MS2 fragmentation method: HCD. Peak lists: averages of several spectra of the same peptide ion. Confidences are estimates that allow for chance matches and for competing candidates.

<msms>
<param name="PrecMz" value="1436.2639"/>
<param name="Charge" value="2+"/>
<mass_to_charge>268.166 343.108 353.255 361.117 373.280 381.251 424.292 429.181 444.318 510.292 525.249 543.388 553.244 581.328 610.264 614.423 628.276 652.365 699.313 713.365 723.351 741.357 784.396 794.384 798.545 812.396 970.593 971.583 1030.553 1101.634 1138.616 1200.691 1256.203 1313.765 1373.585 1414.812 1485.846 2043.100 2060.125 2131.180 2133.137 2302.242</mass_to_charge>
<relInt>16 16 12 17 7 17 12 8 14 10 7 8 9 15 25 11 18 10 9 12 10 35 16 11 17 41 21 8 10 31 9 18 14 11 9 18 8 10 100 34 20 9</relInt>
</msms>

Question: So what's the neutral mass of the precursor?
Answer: 2870.513 Da; that is (m/z − 1.00728) times 2.

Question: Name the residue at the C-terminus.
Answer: Lysine (K).

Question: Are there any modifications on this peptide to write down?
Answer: Yes. Mods: carbamidomethylation on C3.

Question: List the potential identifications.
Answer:
1. EAC[+57.0215]PLGLAPTSSTTATLVMGDALAVALLK (99%)

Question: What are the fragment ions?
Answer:
373.28 y3 +LLK
444.32 y4 +A
543.39 y5 +V
614.42 y6 +A
798.55 y8 +AL
970.59 y10 +GD
1101.63 y11 +M
1200.69 y12 +V
2060.13 y21
2131.18 y22 +A
1256.20 y26++
361.12 b3 +EAC[+57.0215]
628.28 b6 +PLG
741.36 b7 +L
812.40 b8 +A
2043.10 y21-NH3
343.11 b3-H2O
553.24 b5-H2O
610.26 b6-H2O
723.35 b7-H2O
794.38 b8-H2O
713.37 a7
784.40 a8
268.17 int. PLG
381.25 int. PLGL
971.58 y10 isotope

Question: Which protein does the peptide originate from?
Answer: Arabinose 5-phosphate isomerase KdsD (kdsD, P45395), residues 152 to 180.

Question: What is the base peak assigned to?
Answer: The identity of the m/z 2060.125 peak is y21: the last 21 residues (PTSSTTATLVMGDALAVALLK), charge 1+.

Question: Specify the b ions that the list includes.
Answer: b3, b6, b7 and b8.

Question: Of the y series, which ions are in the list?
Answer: y3, y4, y5, y6, y8, y10, y11, y12, y21, y22 and y26.